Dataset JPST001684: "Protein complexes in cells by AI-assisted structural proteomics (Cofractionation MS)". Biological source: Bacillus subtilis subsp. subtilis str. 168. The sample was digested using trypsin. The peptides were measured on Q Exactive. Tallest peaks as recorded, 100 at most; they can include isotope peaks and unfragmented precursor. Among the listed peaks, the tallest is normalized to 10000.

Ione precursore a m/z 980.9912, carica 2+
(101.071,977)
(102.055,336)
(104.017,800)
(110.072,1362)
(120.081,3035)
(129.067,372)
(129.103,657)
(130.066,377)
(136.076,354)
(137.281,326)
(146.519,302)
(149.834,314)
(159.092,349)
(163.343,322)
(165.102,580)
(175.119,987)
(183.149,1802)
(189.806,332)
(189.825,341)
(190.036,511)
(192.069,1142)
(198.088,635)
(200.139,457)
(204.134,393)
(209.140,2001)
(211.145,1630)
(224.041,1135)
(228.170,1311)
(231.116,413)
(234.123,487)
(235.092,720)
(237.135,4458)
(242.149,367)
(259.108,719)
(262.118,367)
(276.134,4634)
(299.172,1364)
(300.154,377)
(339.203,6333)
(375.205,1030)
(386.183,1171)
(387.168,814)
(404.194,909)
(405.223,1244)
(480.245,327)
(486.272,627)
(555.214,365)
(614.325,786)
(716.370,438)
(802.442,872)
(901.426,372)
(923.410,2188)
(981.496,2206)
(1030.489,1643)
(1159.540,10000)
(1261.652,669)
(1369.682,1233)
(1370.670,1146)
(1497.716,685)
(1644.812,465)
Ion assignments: Imm-Q = 101.071 | Imm-E = 102.055 | Imm-H = 110.072 | Imm-F = 120.081 | PL-CO internal = 183.149 | a2 = 209.140 | PL internal = 211.145 | b2 = 237.135 | LQ internal = 242.149 | QF internal = 276.134 | y3-H2O = 299.172 | y3-NH3 = 300.154 | PLQ internal = 339.203 | QFQ internal = 404.194 | b4 = 405.223 | PAPVD internal = 480.245 | PLQF internal = 486.272 | PLQFQ internal = 614.325 | b7 = 716.370 | y7 = 802.442 | b10 = 1030.489 | b11 = 1159.540 | b13 = 1369.682 | b14 = 1497.716 | b15 = 1644.812
Best match: HVPAPVDNAEEPLQFQVA 0.90
PTMs: none | Calculated mass: 1959.9690 Da | Precursor error: -0.6 ppm | Share of listed intensity explained: 66% | Bond coverage: 8 of 17 | Protein: Large ribosomal subunit assembly factor BipA (bipA, O07631) | Taxon: Bacillus subtilis | Observed mass: 1959.968 Da | Order taken from the database: H1-V2, P3-A4, P5-D7, N8-E10, P12-L13, Q16-A18